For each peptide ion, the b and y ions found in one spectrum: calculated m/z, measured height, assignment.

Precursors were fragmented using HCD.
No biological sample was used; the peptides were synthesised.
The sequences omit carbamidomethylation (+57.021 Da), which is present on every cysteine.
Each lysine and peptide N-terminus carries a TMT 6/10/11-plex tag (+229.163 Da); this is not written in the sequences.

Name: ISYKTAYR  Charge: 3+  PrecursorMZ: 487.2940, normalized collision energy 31
(175.119,81) "y1" / (338.182,3) "y2" / (343.254,15) "b1" / (409.219,3) "y3" / (430.286,7) "b2" / (475.807,31) "b4 2+" / (510.267,5) "y4" / (515.798,6) "y6 2+" /
(526.331,36) "b5 2+" / (559.314,43) "y7 2+" / (561.850,100) "b6 2+" / (593.350,2) "b3" / (643.381,78) "b7 2+" / (1117.620,2) "y7"

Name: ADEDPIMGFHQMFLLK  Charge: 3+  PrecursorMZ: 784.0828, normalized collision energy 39
(301.207,6) "b1" / (376.276,51) "y1" / (416.234,18) "b2" / (489.360,41) "y2" / (545.277,10) "b3" / (573.339,6) "y7 2+" / (602.444,29) "y3" / (660.304,100) "b4" /
(671.819,11) "b10 2+" / (735.848,18) "b11 2+" / (740.904,1) "y10 2+" / (749.512,31) "y4" / (757.357,15) "b5" / (801.368,6) "b12 2+" / (845.972,3) "y12 2+" / (870.441,28) "b6" /
(874.902,3) "b13 2+" / (880.553,31) "y5" / (1001.481,9) "b7" / (1008.611,15) "y6" / (1058.503,23) "b8" / (1145.670,4) "y7" / (1205.571,20) "b9" / (1342.630,1) "b10" /
(1349.760,1) "y9"

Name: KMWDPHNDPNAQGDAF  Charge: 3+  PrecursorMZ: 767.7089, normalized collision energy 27
(166.086,6) "y1" / (237.123,5) "y2" / (359.738,1) "b2 2+" / (452.778,2) "b3 2+" / (510.291,100) "b4 2+" / (537.230,3) "y5" / (558.817,1) "b5 2+" / (608.267,2) "y6" /
(627.347,9) "b6 2+" / (684.368,9) "b7 2+" / (741.882,43) "b8 2+" / (790.408,2) "b9 2+" / (819.363,5) "y8" / (847.430,10) "b10 2+" / (882.948,13) "b11 2+" / (946.978,6) "b12 2+" /
(975.488,1) "b13 2+" / (1019.575,15) "b4" / (1033.002,3) "b14 2+" / (1068.520,1) "b15 2+" / (1282.545,6) "y12"

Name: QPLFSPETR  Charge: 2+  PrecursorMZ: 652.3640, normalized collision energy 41
(175.119,53) "y1" / (276.167,81) "y2" / (358.229,100) "b1" / (405.209,1) "y3" / (455.282,11) "b2" / (502.262,21) "y4" / (568.366,32) "b3" / (589.294,11) "y5" /
(715.434,22) "b4" / (736.362,17) "y6" / (802.466,16) "b5" / (849.446,9) "y7" / (946.499,82) "y8" / (1028.561,4) "b7"

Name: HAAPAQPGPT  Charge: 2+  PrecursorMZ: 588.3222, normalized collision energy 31
(120.066,2) "y1" / (217.118,74) "y2" / (274.140,19) "y3" / (339.200,1) "b5 2+" / (367.229,8) "b1" / (371.193,100) "y4" / (403.230,7) "b6 2+" / (438.266,11) "b2" /
(509.303,39) "b3" / (677.393,12) "b5" / (805.452,49) "b6" / (959.526,4) "b8"

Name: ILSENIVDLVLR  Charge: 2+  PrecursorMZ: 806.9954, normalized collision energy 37
(175.119,41) "y1" / (288.203,6) "y2" / (343.254,62) "b1" / (387.271,6) "y3" / (456.338,31) "b2" / (500.355,100) "y4" / (543.370,12) "b3" / (615.382,6) "y5" /
(672.413,16) "b4" / (714.451,6) "y6" / (786.456,44) "b5" / (827.535,6) "y7" / (899.540,25) "b6" / (941.578,16) "y8" / (998.608,9) "b7" / (1070.620,9) "y9" /
(1113.635,59) "b8" / (1157.652,34) "y10" / (1226.719,12) "b9" / (1270.737,50) "y11" / (1325.788,9) "b10" / (1438.872,6) "b11"

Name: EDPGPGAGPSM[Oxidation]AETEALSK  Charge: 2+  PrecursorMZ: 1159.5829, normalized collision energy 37
(359.213,12) "b1" / (376.276,11) "y1" / (463.308,19) "y2" / (474.240,100) "b2" / (571.292,3) "b3" / (576.392,8) "y3" / (628.314,9) "b4" / (647.429,12) "y4" /
(776.472,6) "y5" / (782.388,7) "b6" / (845.930,2) "y15 2+" / (853.425,12) "b7" / (877.519,9) "y6" / (910.447,9) "b8" / (922.967,3) "y17 2+" / (1006.562,4) "y7" /
(1077.599,5) "y8" / (1094.532,2) "b10"

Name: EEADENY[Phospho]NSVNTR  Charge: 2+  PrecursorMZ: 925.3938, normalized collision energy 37
(175.119,45) "y1" / (276.167,25) "y2" / (359.213,62) "b1" / (390.210,32) "y3" / (488.255,61) "b2" / (489.278,20) "y4" / (559.292,26) "b3" / (576.310,26) "y5" /
(674.319,100) "b4" / (681.770,4) "y11 2+" / (690.353,10) "y6" / (803.362,28) "b5" / (917.405,48) "b6" / (933.383,6) "y7" / (1047.426,13) "y8" / (1160.435,11) "b7" /
(1176.468,16) "y9" / (1274.478,10) "b8" / (1291.495,10) "y10" / (1361.510,6) "b9" / (1362.532,15) "y11" / (1460.578,2) "b10" / (1491.575,6) "y12" / (1574.621,2) "b11" /
(1675.669,9) "b12"

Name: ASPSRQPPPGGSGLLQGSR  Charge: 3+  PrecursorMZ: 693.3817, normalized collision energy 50
(175.119,32) "y1" / (262.151,5) "y2" / (301.207,51) "b1" / (319.172,8) "y3" / (364.716,26) "b5 2+" / (388.239,100) "b2" / (428.746,15) "b6 2+" / (447.231,9) "y4" /
(477.272,5) "b7 2+" / (485.292,4) "b3" / (514.778,3) "y11 2+" / (525.798,5) "b8 2+" / (560.315,6) "y5" / (563.304,2) "y12 2+" / (572.324,26) "b4" / (602.835,2) "b10 2+" /
(631.346,5) "b11 2+" / (674.862,5) "b12 2+" / (703.373,8) "b13 2+" / (728.425,14) "b5" / (730.421,7) "y7" / (817.453,3) "y8" / (856.484,3) "b6" / (874.474,6) "y9" /
(931.496,18) "y10" / (1028.548,23) "y11" / (1125.601,9) "y12" / (1222.654,8) "y13"

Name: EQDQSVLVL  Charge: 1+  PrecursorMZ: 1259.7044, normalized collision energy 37
(231.170,1) "y2" / (359.213,36) "b1" / (487.271,23) "b2" / (602.298,100) "b3" / (730.357,47) "b4" / (817.389,84) "b5" / (916.457,44) "b6" / (1029.541,22) "b7" /
(1128.610,6) "b8"

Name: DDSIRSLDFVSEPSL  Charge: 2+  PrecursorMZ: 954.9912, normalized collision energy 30
(219.134,9) "y2" / (316.187,60) "y3" / (345.197,13) "b1" / (445.229,3) "y4" / (460.224,16) "b2" / (508.782,5) "b7 2+" / (566.296,49) "b8 2+" / (639.830,7) "b9 2+" /
(689.364,21) "b10 2+" / (732.880,15) "b11 2+" / (778.398,3) "y7" / (797.402,100) "b12 2+" / (845.928,14) "b13 2+" / (889.444,22) "b14 2+" / (1131.584,12) "b8" / (1278.653,4) "b9" /
(1377.721,9) "b10" / (1449.758,8) "y13" / (1593.796,18) "b12"

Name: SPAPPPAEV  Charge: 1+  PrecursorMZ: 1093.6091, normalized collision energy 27
(317.202,6) "b1" / (415.219,2) "y4" / (485.292,40) "b3" / (512.271,9) "y5" / (582.345,9) "b4" / (609.324,100) "y6" / (679.398,2) "b5" / (680.361,2) "y7" /
(777.414,17) "y8" / (847.488,5) "b7" / (976.530,10) "b8"

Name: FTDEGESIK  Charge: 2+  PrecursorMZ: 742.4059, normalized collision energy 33
(376.276,100) "y1" / (377.239,59) "b1" / (478.286,18) "b2" / (489.360,18) "y2" / (576.392,38) "y3" / (593.313,85) "b3" / (705.434,6) "y4" / (722.356,24) "b4" /
(762.456,29) "y5" / (779.377,7) "b5" / (891.498,35) "y6" / (908.420,19) "b6" / (995.452,16) "b7" / (1006.525,9) "y7" / (1107.573,19) "y8" / (1108.536,16) "b8"

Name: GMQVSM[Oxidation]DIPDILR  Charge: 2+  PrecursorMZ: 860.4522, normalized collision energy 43
(175.119,80) "y1" / (287.192,36) "b1" / (288.203,12) "y2" / (401.287,100) "y3" / (418.232,41) "b2" / (516.314,5) "y4" / (546.291,66) "b3" / (613.367,20) "y5" /
(645.359,27) "b4" / (726.451,67) "y6" / (732.391,14) "b5" / (841.478,5) "y7" / (994.453,5) "b7"